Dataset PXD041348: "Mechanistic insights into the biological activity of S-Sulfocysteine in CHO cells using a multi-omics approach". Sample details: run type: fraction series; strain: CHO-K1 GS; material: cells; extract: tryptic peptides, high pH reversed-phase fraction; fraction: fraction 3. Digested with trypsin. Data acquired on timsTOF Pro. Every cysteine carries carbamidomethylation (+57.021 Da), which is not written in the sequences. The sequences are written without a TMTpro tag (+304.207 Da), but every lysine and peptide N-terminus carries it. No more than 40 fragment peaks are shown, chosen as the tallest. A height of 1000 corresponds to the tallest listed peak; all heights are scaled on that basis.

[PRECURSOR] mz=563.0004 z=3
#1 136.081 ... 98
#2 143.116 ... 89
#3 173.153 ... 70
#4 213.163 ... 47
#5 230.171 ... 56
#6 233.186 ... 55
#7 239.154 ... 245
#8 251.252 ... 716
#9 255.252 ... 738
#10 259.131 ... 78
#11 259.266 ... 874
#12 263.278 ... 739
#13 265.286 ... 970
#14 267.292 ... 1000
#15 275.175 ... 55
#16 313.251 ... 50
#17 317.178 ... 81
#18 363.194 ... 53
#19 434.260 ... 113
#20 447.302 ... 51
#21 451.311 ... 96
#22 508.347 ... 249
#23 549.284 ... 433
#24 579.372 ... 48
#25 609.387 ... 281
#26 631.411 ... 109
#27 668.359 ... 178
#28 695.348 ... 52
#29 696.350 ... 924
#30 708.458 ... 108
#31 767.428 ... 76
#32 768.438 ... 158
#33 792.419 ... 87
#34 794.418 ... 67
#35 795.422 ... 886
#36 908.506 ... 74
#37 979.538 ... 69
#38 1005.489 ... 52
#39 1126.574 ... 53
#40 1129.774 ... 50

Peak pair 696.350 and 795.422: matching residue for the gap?
The gap is 99.072, which matches valine (V), residue mass 99.068.

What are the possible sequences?
EDFVLAVTGK
Match probability: 0.99
Alternatives: none

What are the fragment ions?
434.260  b1
451.311  y1
508.347  y2
549.284  b2
609.387  y3
668.359  a3
696.350  b3
708.458  y4
767.428  a4
795.422  b4
908.506  b5
979.538  b6